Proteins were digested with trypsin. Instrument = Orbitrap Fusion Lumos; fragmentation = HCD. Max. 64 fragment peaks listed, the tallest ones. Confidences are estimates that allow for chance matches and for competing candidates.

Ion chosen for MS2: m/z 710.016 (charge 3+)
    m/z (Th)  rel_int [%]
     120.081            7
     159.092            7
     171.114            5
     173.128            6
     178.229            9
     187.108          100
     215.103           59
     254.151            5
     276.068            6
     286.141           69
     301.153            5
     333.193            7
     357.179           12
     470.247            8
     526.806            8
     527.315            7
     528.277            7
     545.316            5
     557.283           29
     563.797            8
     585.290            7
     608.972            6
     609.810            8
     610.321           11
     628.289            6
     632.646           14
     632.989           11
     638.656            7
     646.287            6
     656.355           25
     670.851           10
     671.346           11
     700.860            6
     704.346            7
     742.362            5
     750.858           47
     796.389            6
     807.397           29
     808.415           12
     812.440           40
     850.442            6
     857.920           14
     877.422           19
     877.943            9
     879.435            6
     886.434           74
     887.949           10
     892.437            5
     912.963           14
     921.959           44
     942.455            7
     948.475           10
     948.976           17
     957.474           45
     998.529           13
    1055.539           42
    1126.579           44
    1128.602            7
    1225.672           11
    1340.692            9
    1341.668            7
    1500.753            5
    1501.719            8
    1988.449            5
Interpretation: DVAAGTLC[Carbamidomethyl]DVAGWGVVSHTGR
ID confidence: 0.99
Runners-up: none
Modifications: carbamidomethylation on C8
Formula: C90H142N28O30S
Share of listed intensity explained: 79%
Backbone bonds with an ion: 16 of 20
Order not shown by the fragments: D1-V2, G14-V15, T19-R21
Identified fragments: 333.19 -> y3; 470.25 -> y4; 557.28 -> y5; 656.36 -> y6; 812.44 -> y8; 998.53 -> y9; 1055.54 -> y10; 528.28 -> y10++; 1126.58 -> y11; 563.80 -> y11++; 1225.67 -> y12; 1340.69 -> y13; 670.85 -> y13++; 750.86 -> y14++; 807.40 -> y15++; 857.92 -> y16++; 886.43 -> y17++; 921.96 -> y18++; 957.47 -> y19++; 215.10 -> b2; 286.14 -> b3; 357.18 -> b4; 877.42 -> y17-H2O++; 912.96 -> y18-H2O++; 948.48 -> y19-H2O++; 948.98 -> y19-NH3++; 610.32 -> b7-H2O; 187.11 -> a2; 704.35 -> precursor-NH3+++; 171.11 -> int VA; 276.07 -> int C[Carbamidomethyl]D; 301.15 -> int AAGT; 159.09 -> immonium W